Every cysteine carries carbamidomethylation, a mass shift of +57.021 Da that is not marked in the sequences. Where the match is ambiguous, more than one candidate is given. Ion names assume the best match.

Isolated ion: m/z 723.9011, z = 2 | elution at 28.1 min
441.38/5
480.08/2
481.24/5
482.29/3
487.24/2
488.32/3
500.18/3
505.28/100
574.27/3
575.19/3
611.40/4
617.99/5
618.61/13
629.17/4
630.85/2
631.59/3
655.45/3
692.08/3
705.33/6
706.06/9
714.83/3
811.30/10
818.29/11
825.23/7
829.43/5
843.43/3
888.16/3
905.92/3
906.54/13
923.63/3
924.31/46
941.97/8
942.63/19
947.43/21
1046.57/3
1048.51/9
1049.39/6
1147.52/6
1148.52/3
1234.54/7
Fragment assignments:
* 505.28 = y4
* 618.61 = y5 +I
* 818.29 = y7 +VT
* 947.43 = y8 +E
* 1046.57 = y9 +V
* 1147.52 = y10 +T
* 574.27 = y10(2+)
* 1234.54 = y11 +S
* 500.18 = b5
* 629.17 = b6 +E
* 829.43 = b8 +VT
* 942.63 = b9 +I
* 487.24 = y4-H2O
* 611.40 = b6-H2O
* 811.30 = b8-H2O
* 924.31 = b9-H2O
* 714.83 = precursor-H2O(2+)
* 1148.52 = y10 isotope
First choice: LVSTVEVTIPM[Oxidation]NK (near certain)
Modified residues: oxidation on M11
Backbone bonds with an ion: 7 of 12
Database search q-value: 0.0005
Taxon: Anaerotignum neopropionicum
Observed mass: 1445.788 Da

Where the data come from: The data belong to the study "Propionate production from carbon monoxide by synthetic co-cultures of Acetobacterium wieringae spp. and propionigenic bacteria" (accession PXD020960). The study's record names Acetobacterium wieringae and Anaerotignum neopropionicum DSM 3847. The sample: strain: Acetobacterium wieringae strain JM + Anaerotignum neopropionicum DSM 3847; material: cell pellet; treatment: carbon monoxide with 20 mM acetate; medium: basal medium with 1 mM formate, 0.1 g/L yeast extract, 20 mM acetate, CO/N2/CO2 (50:30:20) headspace; time: day 15; extract: SDS lysate, in-gel trypsin digest; fraction: gel slice 3. Proteolysis: trypsin. Fragment spectra were generated by CID and measured on LTQ Orbitrap. Expect fragment mass errors of up to 0.5 m/z.